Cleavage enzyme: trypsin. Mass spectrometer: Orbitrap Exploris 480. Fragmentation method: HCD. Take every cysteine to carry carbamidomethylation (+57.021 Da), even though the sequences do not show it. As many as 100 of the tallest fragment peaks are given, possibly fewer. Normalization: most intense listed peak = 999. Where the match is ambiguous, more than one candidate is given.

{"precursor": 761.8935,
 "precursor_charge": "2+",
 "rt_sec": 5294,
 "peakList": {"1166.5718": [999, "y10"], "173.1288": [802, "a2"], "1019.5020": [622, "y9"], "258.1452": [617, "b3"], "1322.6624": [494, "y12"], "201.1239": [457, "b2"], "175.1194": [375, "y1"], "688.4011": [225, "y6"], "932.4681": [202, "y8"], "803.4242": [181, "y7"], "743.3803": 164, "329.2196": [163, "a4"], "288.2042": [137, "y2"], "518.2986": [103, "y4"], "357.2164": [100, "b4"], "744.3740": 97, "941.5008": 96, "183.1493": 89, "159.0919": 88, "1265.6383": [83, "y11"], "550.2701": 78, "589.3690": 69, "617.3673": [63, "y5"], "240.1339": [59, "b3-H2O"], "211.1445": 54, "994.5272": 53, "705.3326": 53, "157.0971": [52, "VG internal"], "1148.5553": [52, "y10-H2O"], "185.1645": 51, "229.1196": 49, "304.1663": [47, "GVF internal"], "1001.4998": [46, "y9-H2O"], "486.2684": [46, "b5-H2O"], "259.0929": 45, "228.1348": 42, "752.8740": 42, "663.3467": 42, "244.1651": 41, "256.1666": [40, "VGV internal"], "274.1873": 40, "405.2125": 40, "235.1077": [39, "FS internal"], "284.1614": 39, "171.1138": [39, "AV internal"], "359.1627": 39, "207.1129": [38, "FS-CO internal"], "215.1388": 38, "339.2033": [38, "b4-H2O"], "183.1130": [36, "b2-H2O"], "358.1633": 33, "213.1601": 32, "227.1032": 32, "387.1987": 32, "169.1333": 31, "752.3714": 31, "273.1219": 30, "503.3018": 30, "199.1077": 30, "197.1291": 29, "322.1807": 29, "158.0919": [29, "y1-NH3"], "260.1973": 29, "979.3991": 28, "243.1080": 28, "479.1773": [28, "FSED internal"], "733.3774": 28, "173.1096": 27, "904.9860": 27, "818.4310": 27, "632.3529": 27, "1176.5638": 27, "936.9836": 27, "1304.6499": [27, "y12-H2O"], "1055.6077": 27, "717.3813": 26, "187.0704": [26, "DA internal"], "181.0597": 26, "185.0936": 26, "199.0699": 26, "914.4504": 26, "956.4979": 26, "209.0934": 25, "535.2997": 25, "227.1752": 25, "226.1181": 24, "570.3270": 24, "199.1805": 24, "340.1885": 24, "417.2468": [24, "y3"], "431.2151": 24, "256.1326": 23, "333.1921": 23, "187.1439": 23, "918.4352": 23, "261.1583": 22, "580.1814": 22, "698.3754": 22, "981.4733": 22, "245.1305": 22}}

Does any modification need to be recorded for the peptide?
No, none.

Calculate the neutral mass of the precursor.
Take the m/z, subtract 1.00728, multiply what remains by 2, and you get 1521.772 Da.

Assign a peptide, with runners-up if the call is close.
{"TVGVFSEDAVTELR": "confident"}

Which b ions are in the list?
b2, b3 and b4.

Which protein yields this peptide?
Apoptosis-inducing factor 1, mitochondrial (A0A8R2R495), residues 529 to 542; the same sequence is also encoded elsewhere (other genes: 1).

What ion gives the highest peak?
The peak at m/z 1166.5718 is assigned to y10, which represents the last 10 residues (FSEDAVTELR), charge 1+.